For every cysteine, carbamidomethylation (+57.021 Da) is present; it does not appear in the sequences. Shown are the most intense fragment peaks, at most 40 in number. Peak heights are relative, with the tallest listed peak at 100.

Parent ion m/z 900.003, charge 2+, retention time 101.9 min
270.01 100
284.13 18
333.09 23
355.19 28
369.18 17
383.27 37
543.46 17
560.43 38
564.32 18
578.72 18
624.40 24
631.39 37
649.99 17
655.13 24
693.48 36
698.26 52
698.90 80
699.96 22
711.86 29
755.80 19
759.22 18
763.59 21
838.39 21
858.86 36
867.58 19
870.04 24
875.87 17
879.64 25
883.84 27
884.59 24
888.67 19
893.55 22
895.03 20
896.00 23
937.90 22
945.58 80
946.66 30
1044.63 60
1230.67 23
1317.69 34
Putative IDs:
  GIVLVSWVWQAGGIASR, 0.99
Theoretical neutral mass: 1797.9890 Da
Matched intensity: 38%
Bonds covered: 9 of 16
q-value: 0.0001
From protein: C4-dicarboxylate ABC transporter (dctP, A0A1S1P477)
Organism: Methylorubrum extorquens
Precursor neutral mass: 1797.991 Da
Peak identities: 333.09 -> y(3); 560.43 -> y(6); 631.39 -> y(7); 945.58 -> y(9); 1044.63 -> y(10); 1230.67 -> y(11); 1317.69 -> y(12); 270.01 -> b(3); 383.27 -> b(4); 946.66 -> y(9) 13C

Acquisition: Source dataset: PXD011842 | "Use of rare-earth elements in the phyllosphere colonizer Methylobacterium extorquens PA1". Sample species: Methylorubrum extorquens PA1. Conditions of this sample: strain: PA1; material: bacterial cells; setting: in planta (Arabidopsis thaliana phyllosphere). The proteins had been digested by trypsin. Recorded with HCD fragmentation (instrument: Orbitrap Fusion). Low-resolution MS/MS; allow 0.5 m/z on fragment masses.